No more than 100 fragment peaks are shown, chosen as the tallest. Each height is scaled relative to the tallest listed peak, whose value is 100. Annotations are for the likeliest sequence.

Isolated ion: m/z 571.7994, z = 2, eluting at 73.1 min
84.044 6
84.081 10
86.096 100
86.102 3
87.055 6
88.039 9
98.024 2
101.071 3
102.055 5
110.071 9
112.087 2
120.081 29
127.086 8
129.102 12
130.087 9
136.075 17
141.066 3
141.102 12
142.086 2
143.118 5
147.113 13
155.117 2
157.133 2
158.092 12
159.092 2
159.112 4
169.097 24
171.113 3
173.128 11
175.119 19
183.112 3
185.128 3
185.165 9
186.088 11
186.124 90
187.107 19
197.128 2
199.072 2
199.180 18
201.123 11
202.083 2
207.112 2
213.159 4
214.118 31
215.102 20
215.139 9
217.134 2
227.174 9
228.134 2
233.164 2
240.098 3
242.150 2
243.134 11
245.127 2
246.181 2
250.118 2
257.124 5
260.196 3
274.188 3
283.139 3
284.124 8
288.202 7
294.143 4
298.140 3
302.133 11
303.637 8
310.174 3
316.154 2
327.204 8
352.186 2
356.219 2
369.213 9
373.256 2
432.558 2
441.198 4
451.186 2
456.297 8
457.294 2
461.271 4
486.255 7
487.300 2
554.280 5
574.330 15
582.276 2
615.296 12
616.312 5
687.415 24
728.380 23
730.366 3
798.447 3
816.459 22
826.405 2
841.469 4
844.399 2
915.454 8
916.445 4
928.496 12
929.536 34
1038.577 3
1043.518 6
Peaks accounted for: 147.113 y1 +K, 486.255 y4 +N[-17.0265]LE, 615.296 y5 +E, 728.380 y6 +L, 841.469 y7 +L, 928.496 y8 +S, 1043.518 y9 +D, 215.102 b2 +VD, 302.133 b3 +S, 129.102 y1-H2O, 130.087 y1-NH3, 284.124 b3-H2O, 187.107 a2, 356.219 int(LLE), 84.044 imm E-H2O, 84.081 imm K-NH3, 86.096 imm L/I, 88.039 imm D, 102.055 imm E
Putative peptide: VDSLLEN[-17.0265]LEK
How sure: 70%

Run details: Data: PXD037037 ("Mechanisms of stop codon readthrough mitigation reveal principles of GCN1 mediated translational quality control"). Species in the dataset: Caenorhabditis elegans and Homo sapiens. The peptides result from digestion with trypsin. The fragmentation method was HCD, and the measurements were made on Q Exactive HF.